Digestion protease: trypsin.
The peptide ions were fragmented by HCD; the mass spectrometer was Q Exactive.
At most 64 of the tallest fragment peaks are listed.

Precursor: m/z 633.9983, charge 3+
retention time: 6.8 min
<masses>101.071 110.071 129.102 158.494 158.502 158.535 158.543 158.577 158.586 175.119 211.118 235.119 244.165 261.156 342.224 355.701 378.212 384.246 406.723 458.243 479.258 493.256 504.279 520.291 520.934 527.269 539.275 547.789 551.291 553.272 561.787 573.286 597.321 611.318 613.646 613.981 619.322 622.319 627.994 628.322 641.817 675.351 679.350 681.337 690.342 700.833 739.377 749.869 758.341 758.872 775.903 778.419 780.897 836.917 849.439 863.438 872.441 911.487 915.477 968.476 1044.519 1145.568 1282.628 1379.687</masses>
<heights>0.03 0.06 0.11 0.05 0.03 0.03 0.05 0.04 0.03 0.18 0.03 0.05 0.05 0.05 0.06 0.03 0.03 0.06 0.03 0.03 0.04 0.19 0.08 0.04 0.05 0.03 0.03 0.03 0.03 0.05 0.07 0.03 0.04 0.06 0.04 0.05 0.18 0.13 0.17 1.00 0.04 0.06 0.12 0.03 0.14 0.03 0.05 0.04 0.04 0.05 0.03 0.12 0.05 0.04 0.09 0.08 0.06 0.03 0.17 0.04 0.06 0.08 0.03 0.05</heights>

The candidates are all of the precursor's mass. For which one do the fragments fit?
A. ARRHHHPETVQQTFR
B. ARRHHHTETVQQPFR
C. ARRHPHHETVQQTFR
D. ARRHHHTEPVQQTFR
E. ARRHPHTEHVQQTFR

ARRHPHTEHVQQTFR, listed as E. Matches (b and y ions) = 15 for A, 9 for B, 20 for C, 15 for D and 24 for E.

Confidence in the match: confident, 99%
Peak identities: [(175.119, "y1"), (551.291, "y4"), (679.350, "y5"), (778.419, "y6"), (915.477, "y7"), (458.243, "y7^2"), (1044.519, "y8"), (1145.568, "y9"), (573.286, "y9^2"), (1282.628, "y10"), (641.817, "y10^2"), (1379.687, "y11"), (690.342, "y11^2"), (758.872, "y12^2"), (836.917, "y13^2"), (384.246, "b3"), (261.156, "b4^2"), (378.212, "b6^2"), (493.256, "b8^2"), (561.787, "b9^2"), (611.318, "b10^2"), (675.351, "b11^2"), (739.377, "b12^2"), (863.438, "b14^2"), (681.337, "y11-18^2"), (749.869, "y12-18^2"), (211.118, "b2-17"), (504.279, "b4-17"), (968.476, "b8-17"), (553.272, "b9-17^2"), (780.897, "b13-18^2"), (627.994, "p-18^3"), (628.322, "p-17^3"), (235.119, "HP internal"), (101.071, "imm. Q"), (110.071, "imm. H")]